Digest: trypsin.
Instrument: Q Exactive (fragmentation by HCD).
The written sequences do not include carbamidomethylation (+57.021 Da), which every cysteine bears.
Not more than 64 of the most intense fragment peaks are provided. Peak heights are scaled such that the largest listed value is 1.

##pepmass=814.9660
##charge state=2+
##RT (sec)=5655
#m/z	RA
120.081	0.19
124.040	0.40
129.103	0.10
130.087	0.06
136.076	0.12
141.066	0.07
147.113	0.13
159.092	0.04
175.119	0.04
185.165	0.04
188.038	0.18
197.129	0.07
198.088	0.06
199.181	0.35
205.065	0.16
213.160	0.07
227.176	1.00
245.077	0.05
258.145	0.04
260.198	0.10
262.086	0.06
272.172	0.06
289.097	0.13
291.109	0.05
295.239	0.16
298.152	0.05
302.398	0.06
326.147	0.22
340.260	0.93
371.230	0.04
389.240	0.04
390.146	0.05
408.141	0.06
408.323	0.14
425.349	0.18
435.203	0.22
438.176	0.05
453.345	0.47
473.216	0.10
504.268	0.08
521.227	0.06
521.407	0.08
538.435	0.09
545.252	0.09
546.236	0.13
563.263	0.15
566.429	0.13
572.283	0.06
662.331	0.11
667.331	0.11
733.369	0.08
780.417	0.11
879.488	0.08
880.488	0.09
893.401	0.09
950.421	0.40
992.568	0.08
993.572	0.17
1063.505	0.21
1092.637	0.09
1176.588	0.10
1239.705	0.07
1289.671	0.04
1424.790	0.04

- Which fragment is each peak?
  147.113 y1 +K, 435.203 y3 +CQ, 563.263 y4 +Q, 662.331 y5 +V, 733.369 y6 +A, 893.401 y7 +C, 950.421 y8 +G, 1063.505 y9 +L, 1176.588 y10 +L, 1289.671 y11 +L, 227.176 b2 +LL, 340.260 b3 +L, 453.345 b4 +L, 566.429 b5 +L, 129.103 y1-H2O, 130.087 y1-NH3, 258.145 y2-NH3, 545.252 y4-H2O, 546.236 y4-NH3, 199.181 a2, 425.349 a4, 538.435 a5, 289.097 int(QC)

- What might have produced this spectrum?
  LLLLLLGCAVQCQK (confident)
Another precursor seems to contribute: GM[+15.9949]GGAFVLVLYDEIK/2 at m/z 814.42, with 205.065 b2, 260.198 y2, 262.086 b3, 389.240 y3, 390.146 b5, 504.268 y4, 667.331 y5, 780.417 y6, 879.488 y7, 992.568 y8